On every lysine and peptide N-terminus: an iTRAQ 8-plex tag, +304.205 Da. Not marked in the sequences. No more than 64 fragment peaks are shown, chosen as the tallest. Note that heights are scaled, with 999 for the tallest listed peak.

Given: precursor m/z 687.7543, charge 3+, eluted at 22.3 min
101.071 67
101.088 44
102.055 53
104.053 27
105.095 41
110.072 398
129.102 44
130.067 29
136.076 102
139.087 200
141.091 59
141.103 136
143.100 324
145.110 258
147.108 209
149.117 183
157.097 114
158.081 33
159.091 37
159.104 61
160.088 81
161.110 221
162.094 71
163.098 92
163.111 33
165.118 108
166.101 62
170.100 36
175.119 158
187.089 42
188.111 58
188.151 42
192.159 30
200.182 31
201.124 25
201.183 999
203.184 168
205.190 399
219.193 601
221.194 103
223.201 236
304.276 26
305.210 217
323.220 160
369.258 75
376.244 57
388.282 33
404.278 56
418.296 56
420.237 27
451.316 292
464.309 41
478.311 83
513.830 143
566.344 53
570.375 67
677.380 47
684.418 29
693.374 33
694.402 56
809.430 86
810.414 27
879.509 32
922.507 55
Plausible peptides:
1. KAFAIIDQDK (highly likely)
PTMs: only the fixed ones; Calculated monoisotopic mass: 2060.2398 Da; Precursor error: +0.6 ppm; Intensity explained: 16%; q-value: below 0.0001; Source protein: Parvalbumin (A0A3Q1G135); Protein positions: 46-55; Residues the ladder does not order: A2-F3
Assigned peaks: {"y1": 451.316, "y2": 566.344, "y3": 694.402, "y4": 809.430, "y5": 922.507, "b1^2+": 369.258, "b3^2+": 478.311, "b4^2+": 513.830, "b5^2+": 570.375, "b7^2+": 684.418, "y3-NH3": 677.380, "immonium Q": 101.071, "whole tag": 305.210}

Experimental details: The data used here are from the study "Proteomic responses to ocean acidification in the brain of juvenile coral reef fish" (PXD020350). The sample was obtained from Acanthochromis polyacanthus. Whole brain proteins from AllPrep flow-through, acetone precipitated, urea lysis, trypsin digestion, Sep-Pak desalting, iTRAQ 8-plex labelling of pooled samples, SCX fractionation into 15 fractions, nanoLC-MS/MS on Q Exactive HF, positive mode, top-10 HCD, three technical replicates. Experimental condition: material: whole brain; time: juvenile, 5 weeks old; extract: protein, tryptic peptides, SCX fractionated; mixed channels: control and elevated CO2 (short-term, long-term, inter-generational) for sensitive and tolerant parental phenotypes. Protein cleavage by trypsin. Data were collected on Q Exactive HF.